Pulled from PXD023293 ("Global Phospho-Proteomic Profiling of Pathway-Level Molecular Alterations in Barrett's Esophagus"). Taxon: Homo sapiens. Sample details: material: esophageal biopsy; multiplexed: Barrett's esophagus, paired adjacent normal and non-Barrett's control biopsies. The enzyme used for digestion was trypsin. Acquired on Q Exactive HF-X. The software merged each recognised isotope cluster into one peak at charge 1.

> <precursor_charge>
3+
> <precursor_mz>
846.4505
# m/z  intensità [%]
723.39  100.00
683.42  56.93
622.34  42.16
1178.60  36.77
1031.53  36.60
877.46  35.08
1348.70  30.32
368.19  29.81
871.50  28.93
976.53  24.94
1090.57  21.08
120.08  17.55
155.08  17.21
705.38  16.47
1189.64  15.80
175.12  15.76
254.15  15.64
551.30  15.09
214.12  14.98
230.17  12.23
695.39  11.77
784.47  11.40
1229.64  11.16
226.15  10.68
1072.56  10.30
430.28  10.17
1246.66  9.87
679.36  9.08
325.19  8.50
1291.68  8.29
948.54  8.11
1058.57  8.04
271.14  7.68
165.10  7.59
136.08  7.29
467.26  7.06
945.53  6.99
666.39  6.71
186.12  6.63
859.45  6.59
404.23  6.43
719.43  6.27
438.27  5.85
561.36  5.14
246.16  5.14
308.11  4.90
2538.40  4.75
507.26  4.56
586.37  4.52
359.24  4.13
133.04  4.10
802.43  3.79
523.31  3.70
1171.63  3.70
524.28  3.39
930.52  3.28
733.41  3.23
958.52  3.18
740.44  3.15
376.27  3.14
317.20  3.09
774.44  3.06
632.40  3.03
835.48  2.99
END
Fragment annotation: 120.08 [immonium F]; 133.04 [immonium C(cam)]; 155.08 [internal PG]; 175.12 [y1]; 186.12 [internal VN-CO]; 214.12 [internal VN]; 230.17 [tag ion]; 246.16 [y2]; 254.15 [internal PGV]; 271.14 [internal GVN]; 308.11 [internal FC(+57.02)]; 317.20 [b1]; 325.19 [internal PGVA]; 359.24 [y3]; 368.19 [internal PGVN]; 404.23 [b2]; 430.28 [y4]; 467.26 [internal PGVNV]; 523.31 [a3]; 524.28 [internal PGVNVG]; 551.30 [b3]; 586.37 [y6]; 622.34 [b4]; 666.39 [y7-NH3]; 683.42 [y7]; 695.39 [a5]; 705.38 [b5-H2O]; 723.39 [b5]; 784.47 [y8]; 802.43 [b6-H2O]; 859.45 [y17^2]; 871.50 [y9]; 877.46 [b7]; 948.54 [a8]; 976.53 [b8]; 1031.53 [y10]; 1072.56 [b9-H2O]; 1090.57 [b9]; 1171.63 [b10-H2O]; 1178.60 [y11]; 1189.64 [b10]; 1229.64 [b11-NH3]; 1246.66 [b11]; 1291.68 [y12]; 1348.70 [y13]
Putative IDs:
1) (+229.16)-SSFATPGVNVGLFC(+57.02)STPGVALAR (99%)
Modified residues: a TMT 6/10/11-plex tag on the N-terminus and carbamidomethylation on C14; Elemental formula: C110[13C]4H182N29[15N]O33S; Calculated monoisotopic mass: 2536.3311 Da; Mass error: -0.6 ppm; Bonds covered: 21 of 22; Protein match: Enoyl-CoA hydratase domain-containing protein 3, mitochondrial (ECHDC3, Q96DC8); Residues: 170-192; Taxon: Homo sapiens